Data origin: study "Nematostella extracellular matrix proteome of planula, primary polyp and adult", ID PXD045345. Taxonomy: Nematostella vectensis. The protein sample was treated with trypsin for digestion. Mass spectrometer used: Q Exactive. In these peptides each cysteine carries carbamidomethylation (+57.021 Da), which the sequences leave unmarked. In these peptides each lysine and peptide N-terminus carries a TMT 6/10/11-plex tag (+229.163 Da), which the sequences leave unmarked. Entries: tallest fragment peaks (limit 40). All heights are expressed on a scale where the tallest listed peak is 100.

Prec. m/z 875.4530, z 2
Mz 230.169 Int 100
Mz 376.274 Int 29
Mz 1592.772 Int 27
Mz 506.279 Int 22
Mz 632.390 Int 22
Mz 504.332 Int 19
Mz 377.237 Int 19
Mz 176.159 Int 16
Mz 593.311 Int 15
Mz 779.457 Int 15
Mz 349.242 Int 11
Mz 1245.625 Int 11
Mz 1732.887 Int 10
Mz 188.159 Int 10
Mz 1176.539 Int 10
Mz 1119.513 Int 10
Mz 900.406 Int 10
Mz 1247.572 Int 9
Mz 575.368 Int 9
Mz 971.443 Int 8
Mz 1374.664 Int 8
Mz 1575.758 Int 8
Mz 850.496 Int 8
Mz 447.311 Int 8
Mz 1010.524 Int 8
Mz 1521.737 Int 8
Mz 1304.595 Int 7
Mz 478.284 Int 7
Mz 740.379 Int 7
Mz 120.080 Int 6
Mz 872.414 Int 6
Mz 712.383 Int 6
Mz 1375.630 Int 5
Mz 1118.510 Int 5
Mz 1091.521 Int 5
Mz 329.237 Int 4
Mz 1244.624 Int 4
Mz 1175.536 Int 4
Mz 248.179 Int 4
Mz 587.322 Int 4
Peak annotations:
376.274: y1
447.311: y2
504.332: y3
575.368: y4
632.390: y5
779.457: y6
850.496: y7
1010.524: y8
1244.624: y10
377.237: b1
506.279: b2
593.311: b3
740.379: b4
900.406: b5
971.443: b6
1118.510: b7
1175.536: b8
349.242: a1
478.284: a2
712.383: a4
872.414: a5
120.080: imm. F
230.169: cleaved tag
Proposed sequence: FESFCAFGAGAK
Confidence: very high, 99%
PTMs: only the fixed ones | Molecular formula: C75[13C]8H122N16[15N]2O21S | Explained intensity: 69% | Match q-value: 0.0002 | Source protein: Tubulin polymerization-promoting protein family member 3 (NEMVEDRAFT_v1g235494, A7SHU5) | Taxon: Nematostella vectensis | Order taken from the database: none